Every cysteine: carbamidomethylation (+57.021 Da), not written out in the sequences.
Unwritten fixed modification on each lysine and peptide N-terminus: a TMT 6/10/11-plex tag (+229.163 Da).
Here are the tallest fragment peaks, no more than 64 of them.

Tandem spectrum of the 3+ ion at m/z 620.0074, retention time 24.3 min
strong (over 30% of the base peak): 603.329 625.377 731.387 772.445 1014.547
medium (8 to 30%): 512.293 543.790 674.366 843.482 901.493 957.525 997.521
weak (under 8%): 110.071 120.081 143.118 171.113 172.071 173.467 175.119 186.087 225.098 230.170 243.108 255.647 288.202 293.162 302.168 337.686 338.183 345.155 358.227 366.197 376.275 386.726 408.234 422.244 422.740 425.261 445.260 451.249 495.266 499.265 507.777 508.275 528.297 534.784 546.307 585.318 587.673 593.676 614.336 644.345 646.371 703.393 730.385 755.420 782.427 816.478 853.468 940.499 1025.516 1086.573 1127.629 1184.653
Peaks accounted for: 175.119 y1 +R | 288.202 y2 +I | 425.261 y3 +H | 512.293 y4 +S | 625.377 y5 +L | 772.445 y6 +F | 386.726 y6++ | 843.482 y7 +A | 422.244 y7++ | 957.525 y8 +N | 1014.547 y9 +G | 507.777 y9++ | 1127.629 y10 +L | 1184.653 y11 +G | 358.227 b2 +GA | 445.260 b3 +S | 546.307 b4 +T | 603.329 b5 +G | 674.366 b6 +A | 731.387 b7 +G | 901.493 b9 +LG | 1086.573 b11 +NA | 408.234 y3-NH3 | 495.266 y4-NH3 | 755.420 y6-NH3 | 940.499 y8-NH3 | 499.265 y9-NH3++ | 528.297 b4-H2O | 585.318 b5-H2O | 997.521 b10-H2O | 646.371 a6 | 703.393 a7 | 614.336 p-NH3+++ | 143.118 internal-GL-CO | 171.113 internal-GL | 172.071 internal-GN | 186.087 internal-NA | 225.098 internal-SH | 243.108 internal-GNA | 338.183 internal-LSH | 110.071 H immonium | 120.081 F immonium | 230.170 tag ion | 508.275 y9++ isotope
Candidate sequences:
1) GASTGAGLGNAFLSHIR, probability 0.99
Mass error: -3.0 ppm | Explained intensity: 85% | From protein: Obg-like ATPase 1 (CTHT_0053310, G0SDX2) | Protein positions: 236-252 | Precursor neutral mass: 1857.000 Da | Order taken from the database: G1-A2

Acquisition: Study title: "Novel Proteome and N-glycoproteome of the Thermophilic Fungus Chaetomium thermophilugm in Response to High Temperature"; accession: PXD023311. Sample: Thermochaetoides thermophila. Recorded for this sample: strain: CGMCC 3.17990; material: mycelium; medium: CCM medium; time: 3 days growth; temperature: 30, 50 and 55 °C mixed in one TMT set; fraction: 12. Enzyme: trypsin. Precursors were fragmented using HCD; instrument: Q Exactive Plus.